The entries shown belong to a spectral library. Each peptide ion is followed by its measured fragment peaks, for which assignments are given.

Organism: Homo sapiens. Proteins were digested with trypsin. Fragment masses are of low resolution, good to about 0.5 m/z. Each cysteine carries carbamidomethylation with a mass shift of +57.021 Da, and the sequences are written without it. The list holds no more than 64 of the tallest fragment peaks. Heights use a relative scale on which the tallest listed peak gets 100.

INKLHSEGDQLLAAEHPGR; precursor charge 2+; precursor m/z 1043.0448
156.0 28
159.1 55
168.1 23
175.0 35 y1
186.1 46
187.2 26
204.1 98
257.2 24
258.1 29
266.2 27
274.2 30
329.2 100 y3
356.1 29 b3
441.2 25 a4
444.2 24
451.2 43
466.2 86 y4
467.2 32 y4 13C
469.3 72 b4
497.1 23
578.4 46 a5
595.3 32 y5
606.3 28 b5
612.2 36
653.5 31
658.7 24
666.3 39 y6
727.3 30
737.3 36 y7
808.8 39 y15++
809.9 37
889.8 25
915.6 23
929.4 28 y17++
929.9 33
977.3 23
986.6 39 y18++
990.5 23
994.4 35 b9
995.4 52
999.4 57
1005.2 37
1009.0 26
1011.3 25
1012.5 38
1013.7 28
1022.7 40
1025.5 53
1033.9 25 precursor-H2O++
1034.5 93
1035.5 42
1037.6 46
1091.5 71 y10
1117.0 30
1201.4 37
1202.0 26
1263.5 27 y12
1281.6 32
1393.5 25
1420.0 30
1479.7 74 y14
1480.7 57 y14 13C
1616.7 65 y15
1617.7 47 y15 13C
Certainty: 99%